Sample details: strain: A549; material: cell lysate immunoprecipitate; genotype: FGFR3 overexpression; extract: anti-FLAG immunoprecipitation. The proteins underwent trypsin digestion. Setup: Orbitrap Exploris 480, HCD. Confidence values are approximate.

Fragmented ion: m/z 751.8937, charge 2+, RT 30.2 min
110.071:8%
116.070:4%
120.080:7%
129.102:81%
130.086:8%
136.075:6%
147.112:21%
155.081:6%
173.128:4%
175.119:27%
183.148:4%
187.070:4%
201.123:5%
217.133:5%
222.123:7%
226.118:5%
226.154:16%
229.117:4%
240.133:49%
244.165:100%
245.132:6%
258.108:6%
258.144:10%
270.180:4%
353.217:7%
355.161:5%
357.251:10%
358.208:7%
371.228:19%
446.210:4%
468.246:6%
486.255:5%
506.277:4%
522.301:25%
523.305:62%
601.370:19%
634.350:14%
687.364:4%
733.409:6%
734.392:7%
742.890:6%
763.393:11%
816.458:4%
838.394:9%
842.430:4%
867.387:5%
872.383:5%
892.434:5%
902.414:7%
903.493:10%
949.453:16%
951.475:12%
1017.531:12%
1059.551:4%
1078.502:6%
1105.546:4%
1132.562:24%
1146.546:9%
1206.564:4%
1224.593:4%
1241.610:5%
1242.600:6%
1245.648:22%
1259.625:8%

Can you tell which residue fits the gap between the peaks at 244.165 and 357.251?
Between the peaks lies a gap of 113.086, matching leucine or isoleucine (L/I), for which the residue mass is 113.084.

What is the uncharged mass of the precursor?
First m/z − 1.00728, then × 2: 1501.773 Da.

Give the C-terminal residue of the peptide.
Lysine, i.e. K.

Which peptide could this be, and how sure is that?
EKIDNSNTPFLPK
Confidence: secure

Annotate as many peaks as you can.
immonium F: 120.080
y1-H2O: 129.102
y1-NH3: 130.086
y1: 147.112
ID-CO internal: 201.123
y2-H2O: 226.154
ID internal: 229.117
b2-H2O: 240.133
y2: 244.165
b2: 258.144
b3-H2O: 353.217
y3: 357.251
b3: 371.228
b4-H2O: 468.246
b4: 486.255
y5: 601.370
precursor-H2O²⁺: 742.890
y7: 816.458
b8: 902.414
y8: 903.493
y9: 1017.531
y10: 1132.562
b10: 1146.546
b11-H2O: 1241.610
b11-NH3: 1242.600
y11: 1245.648
b11: 1259.625
Another precursor seems to contribute: LPPQTLEGDPGAEGEEGTTTVR (3+), giving y1 175.119, y6 634.350, y7 763.393, y8 892.434, y9 949.453, b9 951.475, y10 1078.502, b11 1105.546, y12 1206.564